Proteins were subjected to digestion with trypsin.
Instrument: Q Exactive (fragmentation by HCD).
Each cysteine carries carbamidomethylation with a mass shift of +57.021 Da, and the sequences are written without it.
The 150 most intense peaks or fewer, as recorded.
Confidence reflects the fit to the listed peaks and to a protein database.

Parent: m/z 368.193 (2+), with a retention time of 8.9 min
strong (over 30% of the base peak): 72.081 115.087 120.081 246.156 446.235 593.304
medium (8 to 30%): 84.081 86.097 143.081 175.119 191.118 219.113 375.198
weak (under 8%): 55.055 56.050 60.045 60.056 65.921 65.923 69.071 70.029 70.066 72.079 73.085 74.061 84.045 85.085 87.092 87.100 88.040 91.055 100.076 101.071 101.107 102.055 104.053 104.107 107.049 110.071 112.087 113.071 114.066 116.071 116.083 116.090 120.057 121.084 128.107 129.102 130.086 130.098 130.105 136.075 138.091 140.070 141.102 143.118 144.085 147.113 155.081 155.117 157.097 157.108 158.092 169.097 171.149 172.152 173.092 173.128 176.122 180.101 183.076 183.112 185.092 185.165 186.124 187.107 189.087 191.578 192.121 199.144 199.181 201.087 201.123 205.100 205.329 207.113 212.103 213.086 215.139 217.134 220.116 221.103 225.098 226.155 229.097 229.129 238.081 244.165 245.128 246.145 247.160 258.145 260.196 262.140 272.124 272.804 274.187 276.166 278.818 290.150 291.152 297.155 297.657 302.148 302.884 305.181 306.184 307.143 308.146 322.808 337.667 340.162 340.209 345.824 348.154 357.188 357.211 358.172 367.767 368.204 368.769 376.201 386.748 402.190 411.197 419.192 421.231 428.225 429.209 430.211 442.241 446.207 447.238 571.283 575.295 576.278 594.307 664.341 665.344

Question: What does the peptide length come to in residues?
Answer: It has 7 residues.

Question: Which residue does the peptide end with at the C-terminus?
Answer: Arginine, written R.

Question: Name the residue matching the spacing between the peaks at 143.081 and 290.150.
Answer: The separation is 147.069, consistent with phenylalanine (F) at residue mass 147.068.

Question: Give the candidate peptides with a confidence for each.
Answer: AAFAEAR, 99%

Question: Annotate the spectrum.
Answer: 84.045 is imm(E-H2O); 102.055 is imm(E); 112.087 is imm(R-NH3); 115.087 is a2; 116.090 is a2 M+1; 120.081 is imm(F); 121.084 is imm(F) M+1; 143.081 is b2; 144.085 is b2 M+1; 157.108 is y1-H2O; 158.092 is y1-NH3; 173.092 is internal AE-CO; 175.119 is y1; 176.122 is y1 M+1; 183.076 is internal AE-H2O; 191.118 is internal AF-CO; 192.121 is internal AF-CO M+1; 201.087 is internal AE; 219.113 is internal AF; 220.116 is internal AF M+1; 229.129 is y2-NH3; 246.156 is y2; 247.160 is y2 M+1; 272.124 is internal AEA; 290.150 is b3; 291.152 is b3 M+1; 297.155 is y5(2+); 297.657 is y5(2+) M+1; 348.154 is internal FAE; 357.188 is y3-H2O; 358.172 is y3-NH3; 375.198 is y3; 376.201 is y3 M+1; 419.192 is internal AFAE; 428.225 is y4-H2O; 429.209 is y4-NH3; 430.211 is y4-NH3 M+1; 446.235 is y4; 447.238 is y4 M+1; 575.295 is y5-H2O; 576.278 is y5-NH3; 593.304 is y5; 594.307 is y5 M+1; 664.341 is y6; 665.344 is y6 M+1